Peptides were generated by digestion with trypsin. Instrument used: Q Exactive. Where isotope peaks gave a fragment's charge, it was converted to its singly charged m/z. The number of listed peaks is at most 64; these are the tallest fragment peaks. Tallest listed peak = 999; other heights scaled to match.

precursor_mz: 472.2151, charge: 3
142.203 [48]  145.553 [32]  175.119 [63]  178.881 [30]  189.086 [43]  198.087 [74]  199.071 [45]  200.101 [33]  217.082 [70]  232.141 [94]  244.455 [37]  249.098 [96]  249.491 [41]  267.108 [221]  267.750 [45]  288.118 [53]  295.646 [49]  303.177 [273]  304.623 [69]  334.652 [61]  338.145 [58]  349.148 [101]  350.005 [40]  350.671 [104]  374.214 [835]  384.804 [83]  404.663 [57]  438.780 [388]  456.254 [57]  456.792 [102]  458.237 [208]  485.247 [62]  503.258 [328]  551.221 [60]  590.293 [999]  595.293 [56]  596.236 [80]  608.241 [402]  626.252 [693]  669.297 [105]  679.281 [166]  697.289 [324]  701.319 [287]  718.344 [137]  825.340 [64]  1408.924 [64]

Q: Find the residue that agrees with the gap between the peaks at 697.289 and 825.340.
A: Measured gap 128.051 versus residue mass 128.059: a match to glutamine (Q).

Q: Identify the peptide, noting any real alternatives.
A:
  EHASGSGAQSEAAGR (99%)

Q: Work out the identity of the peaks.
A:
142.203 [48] [unknown]  145.553 [32] [unknown]  175.119 [63] [y1]  178.881 [30] [unknown]  189.086 [43] [internal SE-CO]  198.087 [74] [unknown]  199.071 [45] [internal SE-H2O]  200.101 [33] [internal AQ]  217.082 [70] [internal SE]  232.141 [94] [y2]  244.455 [37] [unknown]  249.098 [96] [b2-H2O]  249.491 [41] [unknown]  267.108 [221] [b2]  267.750 [45] [unknown]  288.118 [53] [internal SEA]  295.646 [49] [y6 2+]  303.177 [273] [y3]  304.623 [69] [b7-H2O 2+]  334.652 [61] [unknown]  338.145 [58] [b3]  349.148 [101] [b8 2+]  350.005 [40] [unknown]  350.671 [104] [y7-H2O 2+]  374.214 [835] [y4]  384.804 [83] [unknown]  404.663 [57] [b9-NH3 2+]  438.780 [388] [unknown]  456.254 [57] [unknown]  456.792 [102] [unknown]  458.237 [208] [unknown]  485.247 [62] [y5-H2O]  503.258 [328] [y5]  551.221 [60] [b6-H2O]  590.293 [999] [y6]  595.293 [56] [unknown]  596.236 [80] [unknown]  608.241 [402] [b7-H2O]  626.252 [693] [b7]  669.297 [105] [a8]  679.281 [166] [b8-H2O]  697.289 [324] [b8]  701.319 [287] [y7-NH3]  718.344 [137] [y7]  825.340 [64] [b9]  1408.924 [64] [unknown]

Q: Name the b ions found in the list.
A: b2, b3, b7, b8 and b9.

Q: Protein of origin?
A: Nuclear mitotic apparatus protein 1 (NUMA1, Q14980), residues 1100 to 1114.

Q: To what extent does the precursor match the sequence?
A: From the calculated m/z, 472.2150, an error of +0.1 ppm follows.

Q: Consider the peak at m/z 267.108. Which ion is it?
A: The signal at m/z 267.108 corresponds to b2, namely the first 2 residues (EH), charge 1+.